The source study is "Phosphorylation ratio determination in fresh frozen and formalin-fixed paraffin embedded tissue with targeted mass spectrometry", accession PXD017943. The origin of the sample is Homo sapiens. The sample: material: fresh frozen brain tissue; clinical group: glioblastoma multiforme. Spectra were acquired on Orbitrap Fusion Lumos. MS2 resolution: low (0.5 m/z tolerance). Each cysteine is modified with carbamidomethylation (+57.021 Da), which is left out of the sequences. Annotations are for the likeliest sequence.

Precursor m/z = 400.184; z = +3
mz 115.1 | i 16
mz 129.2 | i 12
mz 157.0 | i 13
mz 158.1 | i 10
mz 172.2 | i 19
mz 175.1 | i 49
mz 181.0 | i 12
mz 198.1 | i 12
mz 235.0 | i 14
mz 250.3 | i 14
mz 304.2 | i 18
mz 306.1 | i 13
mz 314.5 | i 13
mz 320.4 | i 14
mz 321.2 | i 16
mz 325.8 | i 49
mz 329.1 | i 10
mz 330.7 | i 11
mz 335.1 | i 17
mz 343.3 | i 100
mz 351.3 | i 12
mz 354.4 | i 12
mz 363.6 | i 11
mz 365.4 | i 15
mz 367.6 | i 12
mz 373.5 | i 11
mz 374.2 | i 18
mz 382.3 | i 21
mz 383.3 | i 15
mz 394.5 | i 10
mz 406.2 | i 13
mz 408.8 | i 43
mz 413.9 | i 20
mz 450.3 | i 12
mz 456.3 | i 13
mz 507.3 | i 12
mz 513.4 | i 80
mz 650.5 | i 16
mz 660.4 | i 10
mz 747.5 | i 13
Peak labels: {"175.1": "y1", "660.4": "y6", "330.7": "y6²⁺", "343.3": "y3-H2O", "325.8": "b5-H2O²⁺", "335.1": "b5²⁺ or b6-H3PO4²⁺", "367.6": "prec-H3PO4³⁺", "394.5": "prec-H2O³⁺"}
Top candidate: S(ph)LEEEVASVR
Confidence: 0.90
Next best: nothing close
Mods: phosphorylation on S1; Chemical formula: C46H80N13O22P; Backbone bonds with an ion: 2 of 9; Neutral mass: 1197.530 Da